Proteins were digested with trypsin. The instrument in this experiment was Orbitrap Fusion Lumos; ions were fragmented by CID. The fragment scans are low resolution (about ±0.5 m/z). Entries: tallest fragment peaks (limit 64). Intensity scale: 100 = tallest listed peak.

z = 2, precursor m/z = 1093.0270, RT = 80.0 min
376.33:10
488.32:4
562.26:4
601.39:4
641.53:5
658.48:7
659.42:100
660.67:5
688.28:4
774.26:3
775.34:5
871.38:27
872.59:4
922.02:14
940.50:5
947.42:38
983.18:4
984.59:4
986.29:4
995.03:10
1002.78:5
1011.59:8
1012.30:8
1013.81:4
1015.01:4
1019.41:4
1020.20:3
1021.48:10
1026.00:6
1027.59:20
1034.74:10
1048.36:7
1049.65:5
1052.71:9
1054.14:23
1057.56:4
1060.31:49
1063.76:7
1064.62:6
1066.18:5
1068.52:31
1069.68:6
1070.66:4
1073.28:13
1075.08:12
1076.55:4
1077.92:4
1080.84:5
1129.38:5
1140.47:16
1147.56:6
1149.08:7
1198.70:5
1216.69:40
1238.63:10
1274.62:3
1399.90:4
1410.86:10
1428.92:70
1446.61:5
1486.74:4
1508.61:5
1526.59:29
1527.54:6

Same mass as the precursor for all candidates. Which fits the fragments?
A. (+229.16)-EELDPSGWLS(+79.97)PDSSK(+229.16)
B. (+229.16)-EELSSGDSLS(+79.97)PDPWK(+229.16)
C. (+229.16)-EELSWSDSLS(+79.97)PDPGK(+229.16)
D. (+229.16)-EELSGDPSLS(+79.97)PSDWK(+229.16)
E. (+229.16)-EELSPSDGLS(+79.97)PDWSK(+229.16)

B, sequence (+229.16)-EELSSGDSLS(+79.97)PDPWK(+229.16). Matched b and y ions by option: 3 for A, 15 for B, 5 for C, 6 for D and 6 for E.

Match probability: 0.98
Explained peaks:
376.33: y1
488.32: b2
562.26: y2
601.39: b3
641.53: y3-H2O
659.42: y3
688.28: b4
774.26: y4
775.34: b5
871.38: y5
940.50: y6-H3PO4
947.42: b7
1021.48: y6-NH3
1034.74: b8
1140.47: y8-H3PO4
1147.56: b9
1216.69: b10-H3PO4
1238.63: y8
1399.90: y11-H3PO4
1410.86: y10
1428.92: b12-H3PO4
1486.74: y12-H3PO4
1508.61: b12-H2O
1526.59: b12
1527.54: b12 isotope